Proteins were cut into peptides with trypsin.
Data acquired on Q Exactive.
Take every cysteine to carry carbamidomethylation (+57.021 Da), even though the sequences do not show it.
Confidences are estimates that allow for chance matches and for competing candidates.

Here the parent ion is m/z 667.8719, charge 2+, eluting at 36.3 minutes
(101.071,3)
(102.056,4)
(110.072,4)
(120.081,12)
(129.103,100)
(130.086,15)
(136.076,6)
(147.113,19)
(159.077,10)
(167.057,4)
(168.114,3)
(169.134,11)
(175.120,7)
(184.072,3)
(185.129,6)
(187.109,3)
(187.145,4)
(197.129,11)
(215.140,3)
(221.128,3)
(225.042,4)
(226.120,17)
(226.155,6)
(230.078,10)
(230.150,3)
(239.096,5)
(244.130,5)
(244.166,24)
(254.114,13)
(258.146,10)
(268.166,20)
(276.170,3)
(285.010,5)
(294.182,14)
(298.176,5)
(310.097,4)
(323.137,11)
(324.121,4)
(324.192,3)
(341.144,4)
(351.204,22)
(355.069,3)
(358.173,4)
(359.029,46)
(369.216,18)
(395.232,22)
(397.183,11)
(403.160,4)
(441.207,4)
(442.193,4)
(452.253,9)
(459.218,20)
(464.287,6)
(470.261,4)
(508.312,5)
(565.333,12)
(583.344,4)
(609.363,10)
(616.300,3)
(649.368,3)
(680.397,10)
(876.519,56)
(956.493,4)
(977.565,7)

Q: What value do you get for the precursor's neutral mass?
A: M = (m/z − 1.00728) × 2 = 1333.729 Da.

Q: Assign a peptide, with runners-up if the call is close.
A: {"NDKTPVATITFK": 0.99}

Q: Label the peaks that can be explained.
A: 147.113: y1 | 294.182: y2 | 395.232: y3 | 508.312: y4 | 609.363: y5 | 680.397: y6 | 876.519: y8 | 977.565: y9 | 230.078: b2 | 358.173: b3 | 459.218: b4 | 129.103: y1-H2O | 130.086: y1-NH3 | 276.170: y2-H2O | 341.144: b3-NH3 | 441.207: b4-H2O | 442.193: b4-NH3 | 268.166: internal-PVA | 298.176: internal-TPV | 369.216: internal-TPVA | 583.344: internal-PVATIT | 120.081: immonium F

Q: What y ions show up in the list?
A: y1, y2, y3, y4, y5, y6, y8 and y9.

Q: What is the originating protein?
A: FecR protein domain-containing protein (HMPREF9195_01861, A0AA87TEE5, Treponema medium), residues 48 to 59.

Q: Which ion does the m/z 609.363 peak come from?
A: m/z 609.363 corresponds to y5, i.e. the last 5 residues (TITFK), charge 1+.

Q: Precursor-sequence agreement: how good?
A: From the calculated m/z, 667.8694, an error of +3.8 ppm follows.